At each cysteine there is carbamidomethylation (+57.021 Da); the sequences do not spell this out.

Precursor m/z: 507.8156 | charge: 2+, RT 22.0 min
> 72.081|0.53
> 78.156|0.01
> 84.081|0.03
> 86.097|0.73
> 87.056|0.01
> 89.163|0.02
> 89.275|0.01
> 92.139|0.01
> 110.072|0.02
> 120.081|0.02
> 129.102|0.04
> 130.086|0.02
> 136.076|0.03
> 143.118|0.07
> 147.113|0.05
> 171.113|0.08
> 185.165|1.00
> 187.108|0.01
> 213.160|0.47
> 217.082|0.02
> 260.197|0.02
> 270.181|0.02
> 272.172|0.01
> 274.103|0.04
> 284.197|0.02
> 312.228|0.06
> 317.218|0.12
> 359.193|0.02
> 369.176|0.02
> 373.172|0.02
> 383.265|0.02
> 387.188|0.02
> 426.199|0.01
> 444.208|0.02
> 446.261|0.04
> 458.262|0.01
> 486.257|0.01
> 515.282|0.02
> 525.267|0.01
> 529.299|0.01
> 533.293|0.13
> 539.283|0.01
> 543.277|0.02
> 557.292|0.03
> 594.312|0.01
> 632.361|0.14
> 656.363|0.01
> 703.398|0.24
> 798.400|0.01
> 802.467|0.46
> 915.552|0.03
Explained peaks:
147.113 y1+
260.197 y2+
317.218 y3+
446.261 y4+
533.293 y5+
632.361 y6+
703.398 y7+
802.467 y8+
915.552 y9+
213.160 b2+
312.228 b3+
383.265 b4+
129.102 y1-H2O+
130.086 y1-NH3+
515.282 y5-H2O+
185.165 a2+
143.118 internal VA-CO
171.113 internal VA
187.108 internal VS
217.082 internal SE
270.181 internal VAV
274.103 internal SEG
284.197 internal IVA
373.172 internal VSEG
387.188 internal AVSE
72.081 imm. V
84.081 imm. K-NH3
86.097 imm. L/I
Call: VIVAVSEGIK (high, 99%)
Modified residues: none | Precursor error: +4.5 ppm | Intensity explained: 92% | Cleavages seen: 9 of 9 | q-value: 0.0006 | Precursor neutral mass: 1013.617 Da

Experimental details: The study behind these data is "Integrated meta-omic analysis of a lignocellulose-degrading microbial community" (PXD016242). The proteins were cleaved with trypsin. Fragmentation: HCD; instrument: Q Exactive.